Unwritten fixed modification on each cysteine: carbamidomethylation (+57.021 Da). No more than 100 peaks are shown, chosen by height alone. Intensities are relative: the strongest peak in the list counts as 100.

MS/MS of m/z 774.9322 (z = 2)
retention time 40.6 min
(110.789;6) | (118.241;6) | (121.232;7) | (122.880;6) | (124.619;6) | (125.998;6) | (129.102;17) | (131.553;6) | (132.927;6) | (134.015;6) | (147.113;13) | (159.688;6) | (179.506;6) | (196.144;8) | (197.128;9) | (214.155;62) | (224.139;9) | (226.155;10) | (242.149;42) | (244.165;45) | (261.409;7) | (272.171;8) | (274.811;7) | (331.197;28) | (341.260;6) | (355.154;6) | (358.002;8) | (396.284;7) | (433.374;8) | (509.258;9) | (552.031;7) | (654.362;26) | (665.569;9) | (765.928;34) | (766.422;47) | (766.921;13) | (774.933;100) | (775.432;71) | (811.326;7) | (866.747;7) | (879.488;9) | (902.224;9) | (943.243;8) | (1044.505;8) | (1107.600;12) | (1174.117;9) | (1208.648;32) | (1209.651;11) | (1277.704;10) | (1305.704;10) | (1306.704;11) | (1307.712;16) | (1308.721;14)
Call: QIVTVEGGLSVISPK with a sodium ion in place of a proton (+21.982 Da) (unlocalised)
Est. probability: 40%
Precursor neutral mass: 1547.850 Da
Fragment matches:
y1-H2O 129.102
y1 147.113
a2 214.155
b2-H2O 224.139
y2-H2O 226.155
b2 242.149
y2 244.165
y3 331.197
y13(2+) 654.362
precursor-H2O(2+) 765.928
precursor-NH3(2+) 766.422
precursor-NH3(2+) 13C 766.921
precursor(2+) 774.933
precursor(2+) 13C 775.432
y11 1107.600
y12 1208.648
y12 13C 1209.651
a13 1277.704
b13 1305.704
b13 13C 1306.704
y13 1307.712
y13 13C 1308.721

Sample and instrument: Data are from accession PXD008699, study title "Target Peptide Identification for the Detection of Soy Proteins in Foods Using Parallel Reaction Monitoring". This one is from Glycine max. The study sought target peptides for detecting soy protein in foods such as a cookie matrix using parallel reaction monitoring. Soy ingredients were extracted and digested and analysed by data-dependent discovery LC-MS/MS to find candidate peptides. Sample details: material: seed (soy ingredient); extract: Tris-HCl urea DTT PVPP buffer, tryptic digest. The proteins had been digested by trypsin. Fragmentation by HCD; spectra measured on Q Exactive.